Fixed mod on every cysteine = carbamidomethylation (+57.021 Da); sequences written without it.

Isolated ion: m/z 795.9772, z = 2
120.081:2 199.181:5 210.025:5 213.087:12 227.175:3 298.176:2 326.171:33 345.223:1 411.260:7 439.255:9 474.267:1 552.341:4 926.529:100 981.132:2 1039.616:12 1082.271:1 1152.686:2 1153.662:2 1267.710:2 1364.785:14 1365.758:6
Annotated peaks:
m/z 199.181: a2
m/z 213.087: PD internal
m/z 227.175: b2
m/z 326.171: LPD internal
m/z 345.223: y3
m/z 411.260: a4
m/z 439.255: b4
m/z 474.267: y4
m/z 552.341: b5
m/z 926.529: y8
m/z 1039.616: y9
m/z 1152.686: y10
m/z 1267.710: y11
m/z 1364.785: y12
Candidate: ILPDIIPILEEGLR 99%
Error: +0.4 ppm
Share of listed intensity explained: 92%
Backbone bonds with an ion: 7 of 13
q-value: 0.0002
From protein: HEAT repeat domain containing protein (ACA1_062590, L8GWY7)
Species: Acanthamoeba castellanii
Precursor neutral mass: 1589.940 Da
Residues whose order the peaks leave open: P7-E10, G12-R14

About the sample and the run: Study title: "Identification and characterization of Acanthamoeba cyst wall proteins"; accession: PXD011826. This one is from Acanthamoeba castellanii str. Neff. Experimental condition: strain: Neff; material: purified mature cyst walls. Digestion enzyme: trypsin.